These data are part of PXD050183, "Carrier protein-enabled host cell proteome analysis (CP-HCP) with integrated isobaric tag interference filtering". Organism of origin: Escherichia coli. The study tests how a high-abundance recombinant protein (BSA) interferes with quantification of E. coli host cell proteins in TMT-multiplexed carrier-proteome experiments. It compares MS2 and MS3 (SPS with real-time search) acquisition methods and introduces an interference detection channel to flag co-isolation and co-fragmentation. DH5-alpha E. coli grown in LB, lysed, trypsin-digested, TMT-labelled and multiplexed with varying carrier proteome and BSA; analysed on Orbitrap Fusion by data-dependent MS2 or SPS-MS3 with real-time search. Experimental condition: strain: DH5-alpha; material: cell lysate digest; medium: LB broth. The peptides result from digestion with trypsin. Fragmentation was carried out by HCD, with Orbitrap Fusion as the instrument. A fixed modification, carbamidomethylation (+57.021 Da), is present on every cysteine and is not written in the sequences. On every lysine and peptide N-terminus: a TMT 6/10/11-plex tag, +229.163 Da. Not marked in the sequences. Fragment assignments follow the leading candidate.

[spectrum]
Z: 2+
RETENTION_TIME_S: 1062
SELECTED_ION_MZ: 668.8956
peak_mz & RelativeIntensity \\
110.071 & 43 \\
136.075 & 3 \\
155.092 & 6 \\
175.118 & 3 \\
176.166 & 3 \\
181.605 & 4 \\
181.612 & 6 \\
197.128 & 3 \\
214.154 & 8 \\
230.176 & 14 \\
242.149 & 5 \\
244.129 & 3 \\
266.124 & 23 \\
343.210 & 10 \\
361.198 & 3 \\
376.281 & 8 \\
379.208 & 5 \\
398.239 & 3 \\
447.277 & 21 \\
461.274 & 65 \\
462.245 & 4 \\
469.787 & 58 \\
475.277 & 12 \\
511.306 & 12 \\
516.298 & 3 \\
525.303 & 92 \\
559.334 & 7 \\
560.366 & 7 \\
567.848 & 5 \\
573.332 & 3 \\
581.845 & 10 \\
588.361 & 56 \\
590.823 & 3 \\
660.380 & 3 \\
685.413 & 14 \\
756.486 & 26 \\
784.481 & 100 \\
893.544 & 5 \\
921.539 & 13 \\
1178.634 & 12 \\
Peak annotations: 475.277 is b3; 588.361 is b4; 685.413 is b5; 784.481 is b6; 921.539 is b7; 461.274 is b7^2; 525.303 is b8^2; 581.845 is b9^2; 398.239 is y4-18; 516.298 is b8-18^2; 573.332 is b9-17^2; 447.277 is a3; 560.366 is a4; 756.486 is a6; 893.544 is a7; 660.380 is precursor-17^2; 197.128 is int PV; 214.154 is int QI-28; 242.149 is int QI; 266.124 is int HQ; 379.208 is int HQI; 462.245 is int PVHQ; 110.071 is H immonium
Candidate sequences:
#1 SGTLPVHQIVG, probability 99%
PTMs: only the fixed ones; Error: +4.0 ppm; Cleavages seen: 7 of 10; Protein match: Cysteine desulfurase IscS (iscS, P0A6B9); Residues: 241-251; Cleavage: one end was not made by the enzyme; Order not fixed by the main ion series: S1-T3, V10-G11